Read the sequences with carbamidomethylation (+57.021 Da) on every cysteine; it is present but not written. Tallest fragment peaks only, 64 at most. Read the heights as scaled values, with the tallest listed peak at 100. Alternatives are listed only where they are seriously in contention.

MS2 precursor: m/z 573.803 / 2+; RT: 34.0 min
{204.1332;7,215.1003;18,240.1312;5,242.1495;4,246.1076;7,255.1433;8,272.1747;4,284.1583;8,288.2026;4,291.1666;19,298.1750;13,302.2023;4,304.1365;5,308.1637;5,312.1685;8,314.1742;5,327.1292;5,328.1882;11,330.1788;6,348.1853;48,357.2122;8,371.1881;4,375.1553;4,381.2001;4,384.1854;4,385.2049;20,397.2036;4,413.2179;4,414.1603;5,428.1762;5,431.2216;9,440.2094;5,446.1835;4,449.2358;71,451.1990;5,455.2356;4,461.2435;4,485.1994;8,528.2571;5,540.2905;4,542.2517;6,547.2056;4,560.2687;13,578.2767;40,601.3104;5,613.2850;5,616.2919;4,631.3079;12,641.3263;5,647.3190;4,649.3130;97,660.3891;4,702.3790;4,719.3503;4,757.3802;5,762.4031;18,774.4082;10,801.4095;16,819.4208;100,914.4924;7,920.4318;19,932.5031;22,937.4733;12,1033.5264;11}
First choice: DVIGIAETGSGK
How sure: fairly confident
Theoretical neutral mass: 1145.5928 Da; Explained intensity: 69%; Neutral mass: 1145.591 Da
Peak annotations: 204.1332 -> y2+ | 215.1003 -> b2+ | 242.1495 -> int GIA | 246.1076 -> int TGS | 291.1666 -> y3+ | 328.1882 -> b3+ | 330.1788 -> y4-H2O+ | 348.1853 -> y4+ | 357.2122 -> a4+ | 385.2049 -> b4+ | 431.2216 -> y5-H2O+ | 449.2358 -> y5+ | 560.2687 -> y6-H2O+ | 578.2767 -> y6+ | 631.3079 -> y7-H2O+ | 649.3130 -> y7+ | 762.4031 -> y8+ | 801.4095 -> y9-H2O+ | 819.4208 -> y9+ | 914.4924 -> y10-H2O+ | 932.5031 -> y10+

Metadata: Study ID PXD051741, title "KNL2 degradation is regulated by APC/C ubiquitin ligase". Organism: Arabidopsis thaliana. Sample details: extract: IgG bead affinity purification, in-gel tryptic digest. Digest: trypsin. MS/MS acquired on maXis.